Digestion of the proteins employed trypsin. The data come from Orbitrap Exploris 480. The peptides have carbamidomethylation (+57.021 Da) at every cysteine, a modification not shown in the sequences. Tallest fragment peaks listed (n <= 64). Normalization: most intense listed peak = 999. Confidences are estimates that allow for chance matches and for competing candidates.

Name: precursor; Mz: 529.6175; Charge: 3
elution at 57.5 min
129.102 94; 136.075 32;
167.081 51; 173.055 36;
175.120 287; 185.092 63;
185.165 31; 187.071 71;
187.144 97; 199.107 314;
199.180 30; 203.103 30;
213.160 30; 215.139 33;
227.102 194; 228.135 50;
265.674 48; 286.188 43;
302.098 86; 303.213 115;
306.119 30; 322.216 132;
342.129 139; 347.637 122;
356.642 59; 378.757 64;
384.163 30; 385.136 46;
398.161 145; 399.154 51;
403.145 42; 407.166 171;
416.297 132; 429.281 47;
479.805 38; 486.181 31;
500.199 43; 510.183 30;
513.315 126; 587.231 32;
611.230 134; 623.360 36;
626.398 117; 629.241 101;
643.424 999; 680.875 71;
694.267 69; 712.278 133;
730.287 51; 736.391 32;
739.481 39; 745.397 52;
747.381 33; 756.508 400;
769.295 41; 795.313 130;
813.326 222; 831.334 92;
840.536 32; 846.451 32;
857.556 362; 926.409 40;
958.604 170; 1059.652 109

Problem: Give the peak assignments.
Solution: 175.120 (y1 +R); 303.213 (y2 +K); 416.297 (y3 +I); 265.674 (y4 2+ +N); 643.424 (y5 +L); 322.216 (y5 2+); 756.508 (y6 +I); 378.757 (y6 2+); 857.556 (y7 +T); 429.281 (y7 2+); 958.604 (y8 +T); 479.805 (y8 2+); 1059.652 (y9 +T); 623.360 (y11 2+ +GE); 680.875 (y12 2+ +D); 745.397 (y13 2+ +E); 227.102 (b2 +PE); 342.129 (b3 +D); 399.154 (b4 +G); 629.241 (b6 +ET); 730.287 (b7 +T); 831.334 (b8 +T); 286.188 (y2-NH3); 513.315 (y4-NH3); 626.398 (y5-NH3); 739.481 (y6-NH3); 840.536 (y7-NH3); 736.391 (y13-H2O 2+); 510.183 (b5-H2O); 611.230 (b6-H2O); 712.278 (b7-H2O); 813.326 (b8-H2O); 926.409 (b9-H2O); 199.107 (a2); 173.055 (internal DG); 185.092 (internal TT-H2O); 187.071 (internal GE); 187.144 (internal TI-CO); 203.103 (internal TT); 215.139 (internal TI); 228.135 (internal LN); 302.098 (internal EDG); 403.145 (internal DGET)

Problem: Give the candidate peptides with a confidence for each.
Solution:
  PEDGETTTILNIKR (confidence 0.99)

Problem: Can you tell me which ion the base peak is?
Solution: The ion at m/z 643.424 is y5, corresponding to the last 5 residues (LNIKR), charge 1+.

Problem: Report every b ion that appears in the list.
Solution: b2, b3, b4, b6, b7 and b8.

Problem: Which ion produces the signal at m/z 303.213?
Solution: The peak at m/z 303.213 is y2: the last 2 residues (KR), charge 1+.

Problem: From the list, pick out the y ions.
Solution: y1, y2, y3, y4, y5, y6, y7, y8, y9, y11, y12 and y13.